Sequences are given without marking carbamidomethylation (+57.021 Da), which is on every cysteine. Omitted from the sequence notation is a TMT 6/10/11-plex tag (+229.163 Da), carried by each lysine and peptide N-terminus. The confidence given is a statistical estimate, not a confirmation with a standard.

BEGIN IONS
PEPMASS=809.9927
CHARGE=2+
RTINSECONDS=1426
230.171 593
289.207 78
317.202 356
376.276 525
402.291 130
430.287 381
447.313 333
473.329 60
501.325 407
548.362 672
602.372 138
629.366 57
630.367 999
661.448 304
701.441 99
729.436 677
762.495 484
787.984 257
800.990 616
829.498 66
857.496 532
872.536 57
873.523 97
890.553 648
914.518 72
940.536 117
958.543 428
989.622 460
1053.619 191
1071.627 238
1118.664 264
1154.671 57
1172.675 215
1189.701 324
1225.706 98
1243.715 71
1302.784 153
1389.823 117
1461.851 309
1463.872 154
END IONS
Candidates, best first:
1. SLAEVQTITAK [99%]
Mods: only the fixed ones | Elemental formula: C66[13C]8H129N15[15N]2O22 | Monoisotopic mass: 1617.9707 Da | Mass error: +0.1 ppm | Matched intensity: 92% | Cleavages seen: 10 of 10 | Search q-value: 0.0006 | From protein: Fibrocystin-L (CHLRE_07g340450v5, A0A2K3DKH4) | Location: 490-500 | Protein's organism: Chlamydomonas reinhardtii
Peak labels:
- 376.276: y1
- 447.313: y2
- 548.362: y3
- 661.448: y4
- 762.495: y5
- 890.553: y6
- 989.622: y7
- 1118.664: y8
- 1189.701: y9
- 1302.784: y10
- 317.202: b1
- 430.287: b2
- 501.325: b3
- 630.367: b4
- 729.436: b5
- 857.496: b6
- 958.543: b7
- 1071.627: b8
- 1172.675: b9
- 1243.715: b10
- 872.536: y6-18
- 873.523: y6-17
- 940.536: b7-18
- 1053.619: b8-18
- 1154.671: b9-18
- 1225.706: b10-18
- 289.207: a1
- 402.291: a2
- 473.329: a3
- 602.372: a4
- 701.441: a5
- 829.498: a6
- 800.990: p-18(2+)
- 230.171: cleaved tag

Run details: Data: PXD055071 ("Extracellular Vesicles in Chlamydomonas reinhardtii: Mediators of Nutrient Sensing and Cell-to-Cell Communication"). The sample was sourced from Chlamydomonas reinhardtii. The sample: material: extracellular vesicles from culture medium. Proteolysis was carried out with trypsin. Acquired on Orbitrap Fusion with HCD.